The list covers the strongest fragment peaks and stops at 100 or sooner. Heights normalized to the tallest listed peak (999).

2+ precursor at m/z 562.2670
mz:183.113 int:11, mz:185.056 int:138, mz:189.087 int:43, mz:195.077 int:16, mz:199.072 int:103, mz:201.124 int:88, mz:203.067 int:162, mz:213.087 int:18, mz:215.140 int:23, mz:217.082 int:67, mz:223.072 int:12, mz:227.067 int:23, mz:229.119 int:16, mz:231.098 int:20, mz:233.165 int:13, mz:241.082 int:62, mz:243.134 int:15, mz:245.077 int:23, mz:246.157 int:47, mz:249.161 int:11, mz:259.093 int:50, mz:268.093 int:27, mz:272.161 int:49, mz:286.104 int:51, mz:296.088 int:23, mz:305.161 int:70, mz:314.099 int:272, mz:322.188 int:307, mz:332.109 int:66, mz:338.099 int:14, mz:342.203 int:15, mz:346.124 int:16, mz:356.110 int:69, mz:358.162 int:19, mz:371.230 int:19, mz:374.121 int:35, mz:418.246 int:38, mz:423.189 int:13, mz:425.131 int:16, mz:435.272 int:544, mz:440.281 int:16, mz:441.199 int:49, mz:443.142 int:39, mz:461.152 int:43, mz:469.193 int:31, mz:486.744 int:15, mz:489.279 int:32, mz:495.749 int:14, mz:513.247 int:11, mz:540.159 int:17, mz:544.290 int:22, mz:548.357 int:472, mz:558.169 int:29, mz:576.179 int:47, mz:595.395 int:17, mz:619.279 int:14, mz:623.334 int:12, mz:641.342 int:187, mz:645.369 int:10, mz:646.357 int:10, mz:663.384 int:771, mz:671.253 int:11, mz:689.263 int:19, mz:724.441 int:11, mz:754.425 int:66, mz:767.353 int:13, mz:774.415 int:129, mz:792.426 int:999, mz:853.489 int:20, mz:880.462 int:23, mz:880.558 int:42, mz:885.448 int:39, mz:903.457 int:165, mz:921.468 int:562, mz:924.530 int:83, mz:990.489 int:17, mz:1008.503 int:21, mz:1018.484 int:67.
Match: DSEEDILFR
Match confidence: confident, 99%
Modifications: none
Molecular formula: C48H74N12O19
Bonds covered: 7 of 8
Protein: Nucleolar GTP-binding protein 2 (NOG2, P53742)
Location: 377-385
Precursor neutral mass: 1122.519 Da
Peak annotations: 322.188 y2, 435.272 y3, 548.357 y4, 663.384 y5, 792.426 y6, 921.468 y7, 1008.503 y8, 203.067 b2, 332.109 b3, 461.152 b4, 576.179 b5, 689.263 b6, 305.161 y2-NH3, 418.246 y3-NH3, 645.369 y5-H2O, 646.357 y5-NH3, 774.415 y6-H2O, 903.457 y7-H2O, 990.489 y8-H2O, 495.749 y8-H2O²⁺, 185.056 b2-H2O, 314.099 b3-H2O, 443.142 b4-H2O, 558.169 b5-H2O, 671.253 b6-H2O, 189.087 internal SE-CO, 199.072 internal SE-H2O, 201.124 internal DI-CO, 217.082 internal SE, 227.067 internal ED-H2O, 229.119 internal DI, 231.098 internal EE-CO, 241.082 internal EE-H2O, 245.077 internal ED, 259.093 internal EE, 342.203 internal DIL, 346.124 internal SEE, 356.110 internal EED-H2O, 358.162 internal EDI, 374.121 internal EED

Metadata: Sample source (organism): Saccharomyces cerevisiae. Sample conditions: material: affinity pull-down eluate. Enzyme used for proteolysis: trypsin. MS/MS acquired on Orbitrap Fusion Lumos. Note that fragments of known charge are reported as if singly charged.